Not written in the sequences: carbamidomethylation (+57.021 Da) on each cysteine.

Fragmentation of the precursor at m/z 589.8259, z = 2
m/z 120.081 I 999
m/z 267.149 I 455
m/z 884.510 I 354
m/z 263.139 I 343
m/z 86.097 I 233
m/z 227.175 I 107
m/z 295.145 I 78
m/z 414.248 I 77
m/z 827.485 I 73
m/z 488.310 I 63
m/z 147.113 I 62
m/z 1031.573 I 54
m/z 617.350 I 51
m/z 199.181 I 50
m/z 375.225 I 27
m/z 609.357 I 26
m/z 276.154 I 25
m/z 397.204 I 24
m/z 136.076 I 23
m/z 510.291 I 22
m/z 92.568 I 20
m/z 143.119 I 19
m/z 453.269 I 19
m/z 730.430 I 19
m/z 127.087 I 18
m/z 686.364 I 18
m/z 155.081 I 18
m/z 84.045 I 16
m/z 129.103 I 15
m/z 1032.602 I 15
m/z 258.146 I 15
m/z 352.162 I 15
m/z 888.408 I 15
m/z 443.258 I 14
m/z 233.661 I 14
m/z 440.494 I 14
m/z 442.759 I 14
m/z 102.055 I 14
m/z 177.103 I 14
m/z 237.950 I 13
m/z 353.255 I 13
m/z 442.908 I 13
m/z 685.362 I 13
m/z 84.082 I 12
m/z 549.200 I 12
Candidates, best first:
* FFGPLELVEK (99%)
Chemical formula: C58H87N11O15 | Precursor mass error: -0.9 ppm | Bonds covered: 9 of 9 | Protein: RUN and FYVE domain-containing protein 1 (RUFY1, Q96T51) | Location: 173-182 | Residues whose order the peaks leave open: none
Interpreted peaks: 84.045 imm. E-18, 84.082 imm. K-17, 86.097 imm. L/I, 102.055 imm. E, 120.081 imm. F, 127.087 int GP-28, 129.103 y1-18, 147.113 y1, 155.081 int GP, 258.146 y2-18, 267.149 a2, 276.154 y2, 295.145 b2, 352.162 b3, 375.225 y3, 414.248 y7^2, 442.759 y8^2, 443.258 y8^2 isotope, 453.269 int PLEL, 488.310 y4, 617.350 y5, 730.430 y6, 827.485 y7, 884.510 y8, 1031.573 y9

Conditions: Species sampled: Homo sapiens. Fragmentation mode: HCD.